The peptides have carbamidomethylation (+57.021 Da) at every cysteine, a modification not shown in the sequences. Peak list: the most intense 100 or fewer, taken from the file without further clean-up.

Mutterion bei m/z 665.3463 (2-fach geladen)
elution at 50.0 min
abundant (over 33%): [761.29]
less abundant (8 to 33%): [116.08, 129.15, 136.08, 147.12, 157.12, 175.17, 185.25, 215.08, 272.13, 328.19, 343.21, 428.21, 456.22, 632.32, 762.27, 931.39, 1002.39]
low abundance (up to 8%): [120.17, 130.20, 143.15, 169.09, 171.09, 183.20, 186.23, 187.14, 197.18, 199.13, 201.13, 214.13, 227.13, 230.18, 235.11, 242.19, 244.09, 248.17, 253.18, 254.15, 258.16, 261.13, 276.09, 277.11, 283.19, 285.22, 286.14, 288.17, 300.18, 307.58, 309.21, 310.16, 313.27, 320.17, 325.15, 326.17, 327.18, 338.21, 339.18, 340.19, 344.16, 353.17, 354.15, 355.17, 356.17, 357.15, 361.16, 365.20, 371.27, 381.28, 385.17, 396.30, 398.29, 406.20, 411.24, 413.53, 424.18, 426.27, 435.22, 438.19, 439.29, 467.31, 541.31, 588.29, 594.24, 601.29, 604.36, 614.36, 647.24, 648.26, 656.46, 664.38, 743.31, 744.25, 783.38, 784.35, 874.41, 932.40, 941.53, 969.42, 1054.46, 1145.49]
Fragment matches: {"761.29": "y_6", "931.39": "y_8", "1002.39": "y_9", "328.19": "b_3", "175.17": "y_1", "762.27": "y_6 isotope", "428.21": "a_5", "185.25": "b_2", "456.22": "b_5", "157.12": "a_2 or y_1-H2O", "1145.49": "y_10", "371.27": "a_4", "874.41": "y_7", "647.24": "y_5-NH3", "286.14": "y_2-H2O", "435.22": "y_3", "743.31": "y_6-H2O", "300.18": "a_3", "310.16": "b_3-H2O", "932.40": "y_8 isotope", "438.19": "b_5-H2O"}
Candidates:
- LAE(me)AGIPTQMER - 0.90
Mods: methylation on E3
Molecular formula: C56H96N16O19S
Mass error: +1.7 ppm
Explained intensity: 40%
Bond coverage: 7 of 11
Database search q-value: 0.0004
Precursor neutral mass: 1328.678 Da

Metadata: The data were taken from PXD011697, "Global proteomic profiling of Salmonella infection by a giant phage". The sample under study is from Salmonella phage SPN3US. Conditions of this sample: material: cells; medium: M9CA medium with glucose. Proteins were proteolysed with trypsin. Spectra were acquired on Orbitrap Fusion Lumos. Fragment tolerance: 0.5 m/z.